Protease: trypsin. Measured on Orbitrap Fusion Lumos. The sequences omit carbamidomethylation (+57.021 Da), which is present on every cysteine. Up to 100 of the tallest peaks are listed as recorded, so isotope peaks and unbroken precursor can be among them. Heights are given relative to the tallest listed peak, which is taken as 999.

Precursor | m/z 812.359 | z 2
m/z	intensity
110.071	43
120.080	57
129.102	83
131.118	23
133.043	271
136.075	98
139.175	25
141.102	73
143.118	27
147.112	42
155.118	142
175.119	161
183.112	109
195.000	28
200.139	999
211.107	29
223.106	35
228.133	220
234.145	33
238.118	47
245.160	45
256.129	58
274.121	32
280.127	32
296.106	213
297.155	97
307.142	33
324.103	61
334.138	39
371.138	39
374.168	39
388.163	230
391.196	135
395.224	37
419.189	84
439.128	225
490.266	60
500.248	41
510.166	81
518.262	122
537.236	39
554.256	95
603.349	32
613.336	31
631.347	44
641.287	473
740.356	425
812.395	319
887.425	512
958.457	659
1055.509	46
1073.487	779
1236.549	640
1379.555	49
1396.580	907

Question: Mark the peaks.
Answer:
ion	m/z
y1+	175.119
y3+	391.196
y4+	554.256
y5+	641.287
y6+	740.356
y7+	887.425
y8+	958.457
y9+	1073.487
y10+	1236.549
y11+	1396.580
b2+	228.133
b3+	388.163
y3-NH3+	374.168
y11-NH3+	1379.555
b2-NH3+	211.107
b3-NH3+	371.138
a2+	200.139
internal IC	274.121
internal CY-CO	296.106
internal CY	324.103
internal DAF	334.138
internal CYD	439.128
internal CYDA	510.166
immonium F	120.080
immonium C(cam)	133.043
immonium Y	136.075

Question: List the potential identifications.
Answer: NICYDAFVSYSER
Confidence: 99%